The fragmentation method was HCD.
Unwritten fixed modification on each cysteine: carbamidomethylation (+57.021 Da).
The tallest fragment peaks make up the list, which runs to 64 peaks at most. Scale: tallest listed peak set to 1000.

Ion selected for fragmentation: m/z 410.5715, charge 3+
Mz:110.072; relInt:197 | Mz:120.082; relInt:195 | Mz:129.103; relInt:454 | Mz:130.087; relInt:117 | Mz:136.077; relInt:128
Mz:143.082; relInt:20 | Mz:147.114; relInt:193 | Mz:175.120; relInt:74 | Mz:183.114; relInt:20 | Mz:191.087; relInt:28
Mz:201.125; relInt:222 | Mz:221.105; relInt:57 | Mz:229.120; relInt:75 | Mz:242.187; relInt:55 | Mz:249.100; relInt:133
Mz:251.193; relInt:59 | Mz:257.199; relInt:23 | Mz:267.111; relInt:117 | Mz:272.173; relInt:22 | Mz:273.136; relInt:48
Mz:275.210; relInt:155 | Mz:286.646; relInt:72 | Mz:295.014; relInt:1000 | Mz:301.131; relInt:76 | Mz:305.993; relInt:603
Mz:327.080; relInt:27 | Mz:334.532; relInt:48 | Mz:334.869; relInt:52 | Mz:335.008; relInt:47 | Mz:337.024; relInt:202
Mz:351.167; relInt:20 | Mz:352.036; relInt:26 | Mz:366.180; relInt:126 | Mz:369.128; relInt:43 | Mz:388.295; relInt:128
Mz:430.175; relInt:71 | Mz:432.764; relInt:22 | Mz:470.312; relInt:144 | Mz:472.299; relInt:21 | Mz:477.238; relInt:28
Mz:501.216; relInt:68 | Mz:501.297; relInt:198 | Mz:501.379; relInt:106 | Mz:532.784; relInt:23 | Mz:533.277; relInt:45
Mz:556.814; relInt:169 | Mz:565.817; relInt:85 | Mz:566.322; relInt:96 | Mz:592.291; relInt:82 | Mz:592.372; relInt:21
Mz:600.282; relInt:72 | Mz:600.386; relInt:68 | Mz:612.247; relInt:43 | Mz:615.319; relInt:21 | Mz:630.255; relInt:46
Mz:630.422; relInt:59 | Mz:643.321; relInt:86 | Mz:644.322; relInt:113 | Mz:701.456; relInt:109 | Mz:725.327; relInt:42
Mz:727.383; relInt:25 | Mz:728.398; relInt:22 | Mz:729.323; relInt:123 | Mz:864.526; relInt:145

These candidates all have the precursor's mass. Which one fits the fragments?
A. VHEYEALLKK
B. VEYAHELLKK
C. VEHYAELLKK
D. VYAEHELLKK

Answer: C

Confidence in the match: 99%
Matched peaks: y1-18 = 129.103, a2 = 201.125, y8^2+ = 501.297, imm(H) = 110.072, y1 = 147.114, y9-18^2+ = 556.814, y2 = 275.210, y7 = 864.526, y3 = 388.295, imm(Y) = 136.077, b3 = 366.180, b6 = 729.323, y1-17 = 130.087, y6 = 701.456, y4 = 501.379, y9^2+ iso1 = 566.322, y9^2+ = 565.817, b2 = 229.120, b5 = 600.282, internal-EHY = 430.175, internal-EHYA = 501.216, y5 = 630.422, y4^2+ = 251.193, y8^3+ iso1 = 334.869, y8^3+ = 334.532, internal-YAEL = 477.238, y2-18 = 257.199, y7^2+ = 432.764